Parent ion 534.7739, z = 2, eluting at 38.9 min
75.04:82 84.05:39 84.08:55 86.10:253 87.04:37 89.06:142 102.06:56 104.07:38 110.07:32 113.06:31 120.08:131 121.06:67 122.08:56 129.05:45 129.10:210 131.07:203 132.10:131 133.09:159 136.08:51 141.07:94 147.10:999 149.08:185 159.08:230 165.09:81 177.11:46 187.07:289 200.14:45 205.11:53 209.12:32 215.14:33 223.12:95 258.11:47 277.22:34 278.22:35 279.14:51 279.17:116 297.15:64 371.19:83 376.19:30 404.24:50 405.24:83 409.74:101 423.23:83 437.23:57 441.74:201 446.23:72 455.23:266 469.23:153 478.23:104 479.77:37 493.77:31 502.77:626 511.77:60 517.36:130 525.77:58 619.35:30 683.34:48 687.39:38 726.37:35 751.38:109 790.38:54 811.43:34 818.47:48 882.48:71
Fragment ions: 502.77: p-CH4SO++, 187.07: b_2, 86.10: Imm-L/I, 159.08: a_2, 441.74: y_7++, 469.23: b_8++, 120.08: Imm-F, 132.10: y_1, 279.17: y_2, 409.74: y_7-CH4SO++, 882.48: y_7, 525.77: p-H2O++, 102.06: Imm-E, 84.08: Imm-K-NH3, 790.38: b_7, 683.34: y_5, 818.47: y_7-CH4SO, 258.11: b_3, 84.05: Imm-E-H2O, 726.37: b_7-CH4SO, 811.43: y_6, 619.35: y_5-CH4SO
Best hit: GEAKKM[Oxidation]EFL (0.99)
Modified residues: oxidation on M6
Molecular formula: C47H77N11O15S
Theoretical neutral mass: 1067.5321 Da
Mass error: +1.0 ppm
Species: Homo sapiens
Measured neutral mass: 1067.533 Da
Residues the ladder does not order: G1-E2, K5-E7

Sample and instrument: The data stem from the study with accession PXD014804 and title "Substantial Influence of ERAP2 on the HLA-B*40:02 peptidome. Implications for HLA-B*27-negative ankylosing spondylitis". Source organism: Homo sapiens. Conditions of this sample: strain: HMy2.C1R transfected with HLA-B*40:02; material: B lymphoblastoid cells; extract: HLA class I-bound peptides (W6/32 immunoaffinity, acid elution). The peptides went into the measurement without being digested by a protease. Precursors were fragmented using HCD; instrument: Q Exactive.